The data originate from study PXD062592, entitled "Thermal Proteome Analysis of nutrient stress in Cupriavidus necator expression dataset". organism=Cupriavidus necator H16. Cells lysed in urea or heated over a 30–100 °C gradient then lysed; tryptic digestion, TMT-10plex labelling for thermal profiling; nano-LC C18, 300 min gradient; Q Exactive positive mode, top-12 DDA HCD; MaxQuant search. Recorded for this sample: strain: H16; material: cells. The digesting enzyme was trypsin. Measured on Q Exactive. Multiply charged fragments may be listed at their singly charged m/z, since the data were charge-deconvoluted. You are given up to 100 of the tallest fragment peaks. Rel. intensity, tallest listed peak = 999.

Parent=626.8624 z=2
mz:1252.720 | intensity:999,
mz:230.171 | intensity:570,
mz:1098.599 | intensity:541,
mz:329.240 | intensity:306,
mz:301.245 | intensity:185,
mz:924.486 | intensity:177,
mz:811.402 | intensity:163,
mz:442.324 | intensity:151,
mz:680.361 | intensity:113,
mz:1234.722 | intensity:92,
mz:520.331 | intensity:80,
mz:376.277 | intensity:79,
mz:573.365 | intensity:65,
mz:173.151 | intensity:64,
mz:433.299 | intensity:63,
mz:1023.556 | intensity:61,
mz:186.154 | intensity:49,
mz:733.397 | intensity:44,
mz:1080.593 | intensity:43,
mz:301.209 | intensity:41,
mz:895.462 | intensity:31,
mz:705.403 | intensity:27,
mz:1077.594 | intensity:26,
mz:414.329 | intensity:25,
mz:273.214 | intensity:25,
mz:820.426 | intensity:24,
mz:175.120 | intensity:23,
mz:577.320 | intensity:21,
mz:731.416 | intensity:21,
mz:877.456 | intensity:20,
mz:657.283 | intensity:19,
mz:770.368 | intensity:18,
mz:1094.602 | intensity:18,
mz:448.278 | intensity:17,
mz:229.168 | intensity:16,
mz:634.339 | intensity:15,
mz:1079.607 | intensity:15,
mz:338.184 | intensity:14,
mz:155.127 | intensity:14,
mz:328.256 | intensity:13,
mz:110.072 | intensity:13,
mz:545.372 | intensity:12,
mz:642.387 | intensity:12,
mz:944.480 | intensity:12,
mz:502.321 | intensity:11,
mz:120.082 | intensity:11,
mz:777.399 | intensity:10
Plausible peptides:
1. (tmt)-VIMC(cam)SGK(tmt) | 99%
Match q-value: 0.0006
Source protein: 2-oxoglutarate dehydrogenase E1 component (odhA, Q59106)
Fragment ions: 376.277 = y1; 433.299 = y2; 520.331 = y3; 680.361 = y4; 811.402 = y5; 924.486 = y6; 329.240 = b1; 442.324 = b2; 573.365 = b3; 733.397 = b4; 820.426 = b5; 877.456 = b6; 502.321 = y3-H2O; 301.245 = a1; 414.329 = a2; 545.372 = a3; 705.403 = a4; 1252.720 = parent; 230.171 = intact tag